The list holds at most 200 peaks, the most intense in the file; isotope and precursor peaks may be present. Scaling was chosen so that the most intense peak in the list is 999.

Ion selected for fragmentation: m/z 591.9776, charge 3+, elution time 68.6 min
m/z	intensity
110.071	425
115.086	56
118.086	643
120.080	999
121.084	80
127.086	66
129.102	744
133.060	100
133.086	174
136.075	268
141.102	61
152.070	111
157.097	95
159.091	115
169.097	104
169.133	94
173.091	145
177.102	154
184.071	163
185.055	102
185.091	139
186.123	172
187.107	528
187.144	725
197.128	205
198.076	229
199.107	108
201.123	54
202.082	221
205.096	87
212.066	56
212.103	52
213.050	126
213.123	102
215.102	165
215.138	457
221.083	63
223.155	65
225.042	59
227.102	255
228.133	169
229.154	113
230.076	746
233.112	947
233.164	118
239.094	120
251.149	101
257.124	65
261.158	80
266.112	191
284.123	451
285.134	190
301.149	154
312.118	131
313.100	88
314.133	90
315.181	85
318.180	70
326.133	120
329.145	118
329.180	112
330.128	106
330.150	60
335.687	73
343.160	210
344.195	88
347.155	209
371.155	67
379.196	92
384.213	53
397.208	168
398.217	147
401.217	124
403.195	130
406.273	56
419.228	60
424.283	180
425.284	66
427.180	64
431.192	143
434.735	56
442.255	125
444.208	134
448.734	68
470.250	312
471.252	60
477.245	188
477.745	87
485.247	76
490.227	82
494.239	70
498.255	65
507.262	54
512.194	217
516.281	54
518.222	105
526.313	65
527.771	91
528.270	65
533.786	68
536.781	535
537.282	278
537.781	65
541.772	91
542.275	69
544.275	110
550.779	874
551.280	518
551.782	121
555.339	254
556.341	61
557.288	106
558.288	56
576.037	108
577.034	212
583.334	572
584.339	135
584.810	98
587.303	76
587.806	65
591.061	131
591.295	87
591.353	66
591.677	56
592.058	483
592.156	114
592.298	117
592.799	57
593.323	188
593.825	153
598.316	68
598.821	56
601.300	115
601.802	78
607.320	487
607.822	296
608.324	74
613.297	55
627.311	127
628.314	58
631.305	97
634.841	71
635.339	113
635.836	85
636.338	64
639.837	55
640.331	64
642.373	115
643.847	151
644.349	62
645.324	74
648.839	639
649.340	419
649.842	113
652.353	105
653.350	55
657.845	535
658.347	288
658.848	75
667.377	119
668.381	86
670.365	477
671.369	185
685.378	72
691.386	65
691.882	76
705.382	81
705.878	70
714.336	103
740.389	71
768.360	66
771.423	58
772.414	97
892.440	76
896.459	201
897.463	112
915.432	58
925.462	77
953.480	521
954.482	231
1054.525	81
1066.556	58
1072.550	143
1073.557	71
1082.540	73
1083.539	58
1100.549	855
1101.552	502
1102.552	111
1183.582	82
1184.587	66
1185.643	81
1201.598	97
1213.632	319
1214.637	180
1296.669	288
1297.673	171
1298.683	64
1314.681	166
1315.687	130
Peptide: GKFHISPEGFLTINDV
Match probability: 0.99
PTMs: none; Theoretical neutral mass: 1772.9097 Da; Bond coverage: 13 of 15; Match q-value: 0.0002; Neutral mass: 1772.911 Da; Residues the ladder does not order: G1-K2, F3-H4
Identified fragments: 118.09: y(1) | 233.11: y(2) | 347.16: y(3) | 186.12: b(2) | 470.25: b(4) | 583.33: b(5) | 670.37: b(6) | 335.69: b(6)^2 | 384.21: b(7)^2 | 896.46: b(8) | 448.73: b(8)^2 | 953.48: b(9) | 477.25: b(9)^2 | 1100.55: b(10) | 550.78: b(10)^2 | 1213.63: b(11) | 607.32: b(11)^2 | 1314.68: b(12) | 657.85: b(12)^2 | 215.10: y(2)-18 | 329.15: y(3)-18 | 330.13: y(3)-17 | 169.10: b(2)-17 | 315.18: b(3)-18 | 652.35: b(6)-18 | 1082.54: b(10)-18 | 541.77: b(10)-18^2 | 598.32: b(11)-18^2 | 1296.67: b(12)-18 | 648.84: b(12)-18^2 | 705.38: b(13)-18^2 | 442.26: a(4) | 555.34: a(5) | 642.37: a(6) | 1072.55: a(10) | 1185.64: a(11) | 157.10: SP-28 internal | 177.10: GF-28 internal | 185.09: SP internal | 187.14: LT-28 internal | 197.13: LT-18 internal | 199.11: PE-28 internal | 201.12: IS internal | 202.08: ND-28 internal | 205.10: GF internal | 215.14: LT internal | 223.16: HI-28 internal | 227.10: PE internal | 228.13: IN internal | 230.08: ND internal | 233.16: FL-28 internal | 251.15: HI internal | 261.16: FL internal | 266.11: PEG-18 internal | 284.12: PEG internal | 285.13: FH internal | 314.13: SPE internal | 318.18: GFL internal | 329.18: TIN internal | 343.16: IND internal | 371.16: SPEG internal | 398.22: FHI internal | 419.23: GFLT internal | 431.19: PEGF internal | 444.21: TIND internal | 485.25: FHIS internal | 526.31: KFHI internal | 544.28: PEGFL internal | 645.32: PEGFLT internal | 110.07: Imm-H | 120.08: Imm-F | 121.08: Imm-F+i | 330.15: y(3)-18+i | 471.25: b(4)+i | 477.75: b(9)^2+i | 542.28: b(10)-18^2+i | 551.28: b(10)^2+i | 551.78: b(10)^2+2i | 556.34: a(5)+i | 584.34: b(5)+i | 598.82: b(11)-18^2+i | 607.82: b(11)^2+i | 608.32: b(11)^2+2i | 649.34: b(12)-18^2+i | 649.84: b(12)-18^2+2i | 653.35: b(6)-18+i | 658.35: b(12)^2+i | 658.85: b(12)^2+2i | 671.37: b(6)+i | 705.88: b(13)-18^2+i | 897.46: b(8)+i | 954.48: b(9)+i | 1073.56: a(10)+i | 1083.54: b(10)-18+i | 1101.55: b(10)+i | 1102.55: b(10)+2i | 1214.64: b(11)+i | 1297.67: b(12)-18+i | 1298.68: b(12)-18+2i | 1315.69: b(12)+i

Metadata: The sample was obtained from Homo sapiens. Recorded for this sample: material: tumor tissue; clinical group: clear cell renal cell carcinoma; extract: HLA class II peptides (Tü39 and L243 immunoprecipitation). No protease was added before measurement. For these measurements the instrument was LTQ Orbitrap and fragmentation was done by HCD.